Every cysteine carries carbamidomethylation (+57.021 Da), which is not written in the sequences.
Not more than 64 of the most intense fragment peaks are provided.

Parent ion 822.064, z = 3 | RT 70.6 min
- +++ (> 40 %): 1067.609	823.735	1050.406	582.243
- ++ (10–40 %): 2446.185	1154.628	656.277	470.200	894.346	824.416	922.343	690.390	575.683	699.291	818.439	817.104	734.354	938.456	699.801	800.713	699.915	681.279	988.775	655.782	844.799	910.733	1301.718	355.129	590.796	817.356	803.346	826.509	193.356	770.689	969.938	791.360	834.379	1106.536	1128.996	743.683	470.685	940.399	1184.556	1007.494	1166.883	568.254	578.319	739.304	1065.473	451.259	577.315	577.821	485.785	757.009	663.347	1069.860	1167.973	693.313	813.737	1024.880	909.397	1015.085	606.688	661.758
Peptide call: SHHGECDVQLFSPSGLIENPIK, probability 90%
Modified residues: only the fixed ones; Calculated mass: 2463.1853 Da; Share of listed intensity explained: 32%; Backbone bonds with an ion: 7 of 21; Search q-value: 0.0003; Observed mass: 2463.170 Da; Stretches of unproven order: S1-V8, S14-G15, L16-K22
Peak identities: 1067.609 is y10, 1050.406 is b9, 582.243 is b10++, 1154.628 is y11, 894.346 is a8, 922.343 is b8, 699.291 is b12++, 655.782 is b11++, 1301.718 is y12, 826.509 is y7, 578.319 is y11++ isotope, 739.304 is b13-NH3++, 577.821 is y11++, 485.785 is y9++

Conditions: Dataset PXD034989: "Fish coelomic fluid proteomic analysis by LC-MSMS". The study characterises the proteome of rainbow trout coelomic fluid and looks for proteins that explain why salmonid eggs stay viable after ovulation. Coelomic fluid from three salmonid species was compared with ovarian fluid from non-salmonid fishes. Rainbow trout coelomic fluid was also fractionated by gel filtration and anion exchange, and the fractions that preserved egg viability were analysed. Protease: trypsin. The measurements were made on timsTOF Pro.